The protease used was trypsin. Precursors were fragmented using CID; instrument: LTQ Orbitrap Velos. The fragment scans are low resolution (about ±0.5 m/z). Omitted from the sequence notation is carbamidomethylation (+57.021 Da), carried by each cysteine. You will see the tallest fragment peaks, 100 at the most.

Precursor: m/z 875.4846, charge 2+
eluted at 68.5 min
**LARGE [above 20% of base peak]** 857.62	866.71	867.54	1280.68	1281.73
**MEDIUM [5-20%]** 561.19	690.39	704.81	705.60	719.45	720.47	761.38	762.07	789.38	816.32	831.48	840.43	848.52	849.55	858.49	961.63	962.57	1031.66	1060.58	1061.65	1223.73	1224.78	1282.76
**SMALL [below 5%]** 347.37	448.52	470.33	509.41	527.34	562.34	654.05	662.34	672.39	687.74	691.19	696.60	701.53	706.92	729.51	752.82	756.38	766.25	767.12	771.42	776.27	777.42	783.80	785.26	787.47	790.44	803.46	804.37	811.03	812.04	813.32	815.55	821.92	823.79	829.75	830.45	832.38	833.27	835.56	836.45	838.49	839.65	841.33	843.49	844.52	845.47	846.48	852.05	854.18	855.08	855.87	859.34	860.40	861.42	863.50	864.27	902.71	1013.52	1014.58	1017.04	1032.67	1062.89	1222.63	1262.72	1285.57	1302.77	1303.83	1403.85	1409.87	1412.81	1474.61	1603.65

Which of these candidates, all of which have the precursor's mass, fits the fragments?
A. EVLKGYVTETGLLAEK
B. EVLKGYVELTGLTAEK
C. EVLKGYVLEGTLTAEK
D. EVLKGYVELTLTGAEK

The answer is C.

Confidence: 99%
Peak identities:
m/z 527.34: b5
m/z 561.19: y5
m/z 562.34: y5 M+1
m/z 672.39: b6-H2O
m/z 690.39: b6
m/z 719.45: y7
m/z 720.47: y7 M+1
m/z 761.38: a7 or y14 2+
m/z 771.42: b7-H2O
m/z 789.38: b7
m/z 790.44: b7 M+1
m/z 811.03: y15 2+
m/z 830.45: y8-H2O
m/z 831.48: y8-NH3
m/z 832.38: y8-NH3 M+1
m/z 848.52: y8
m/z 849.55: y8 M+1
m/z 866.71: p-H2O 2+
m/z 961.63: y9
m/z 962.57: y9 M+1
m/z 1013.52: b9-H2O
m/z 1031.66: b9
m/z 1032.67: b9 M+1
m/z 1060.58: y10
m/z 1061.65: y10 M+1
m/z 1223.73: y11
m/z 1224.78: y11 M+1
m/z 1262.72: y12-H2O
m/z 1280.68: y12
m/z 1281.73: y12 M+1
m/z 1403.85: b13